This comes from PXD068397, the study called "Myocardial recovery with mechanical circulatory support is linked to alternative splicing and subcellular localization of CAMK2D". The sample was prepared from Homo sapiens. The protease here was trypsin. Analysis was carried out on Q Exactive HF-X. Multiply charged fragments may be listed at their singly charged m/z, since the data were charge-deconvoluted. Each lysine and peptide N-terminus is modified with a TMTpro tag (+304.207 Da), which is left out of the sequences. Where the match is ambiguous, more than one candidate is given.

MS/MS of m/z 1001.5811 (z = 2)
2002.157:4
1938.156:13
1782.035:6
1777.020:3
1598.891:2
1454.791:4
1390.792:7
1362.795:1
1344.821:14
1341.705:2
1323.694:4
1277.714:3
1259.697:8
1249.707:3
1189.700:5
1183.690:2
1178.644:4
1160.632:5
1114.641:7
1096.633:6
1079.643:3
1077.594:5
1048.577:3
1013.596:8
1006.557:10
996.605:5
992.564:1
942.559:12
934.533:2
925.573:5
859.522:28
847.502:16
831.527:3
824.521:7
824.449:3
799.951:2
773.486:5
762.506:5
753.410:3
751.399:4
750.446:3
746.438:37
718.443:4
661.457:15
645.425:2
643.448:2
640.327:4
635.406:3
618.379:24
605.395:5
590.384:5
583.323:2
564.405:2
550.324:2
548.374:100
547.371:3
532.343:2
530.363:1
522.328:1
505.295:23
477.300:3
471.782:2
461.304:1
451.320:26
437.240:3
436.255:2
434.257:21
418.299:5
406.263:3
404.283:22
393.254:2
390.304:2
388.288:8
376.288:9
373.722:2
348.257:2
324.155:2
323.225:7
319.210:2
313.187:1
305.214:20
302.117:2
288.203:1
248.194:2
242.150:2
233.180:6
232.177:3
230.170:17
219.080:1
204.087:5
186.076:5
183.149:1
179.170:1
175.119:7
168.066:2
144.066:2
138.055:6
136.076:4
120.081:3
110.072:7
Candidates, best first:
- EALQLM(ox)ATYLPK, probability 99%
PTMs: oxidation on M6
Elemental formula: C79[13C]14H154N16[15N]4O25S
Calculated mass: 2001.1466 Da
Precursor mass error: +0.5 ppm
Bond coverage: 11 of 11
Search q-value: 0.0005
Observed mass: 2001.148 Da
Matched peaks: 548.37 y2, 746.44 b4, 859.52 b5, 451.32 y1, 618.38 b3, 505.30 b2, 434.26 b1, 305.21 intact tag, 661.46 y3, 942.56 b6-64, 1006.56 b6, 1013.60 b7-64, 1390.79 b10-64, 1114.64 b8-64, 824.52 y4, 590.38 a3, 1077.59 b7, 1160.63 b8-18, 925.57 y5, 996.61 y6, 718.44 a4, 2002.16 precursor, 1178.64 b8, 136.08 immonium Y, 1454.79 b10, 1323.69 b9-18, 831.53 a5, 477.30 a2, 1079.64 y7-64, 406.26 a1, 1277.71 b9-64, 1341.71 b9, 643.45 y3-18, 242.15 int LQ, 313.19 int ALQ, 219.08 int M(ox)A, 530.36 y2-18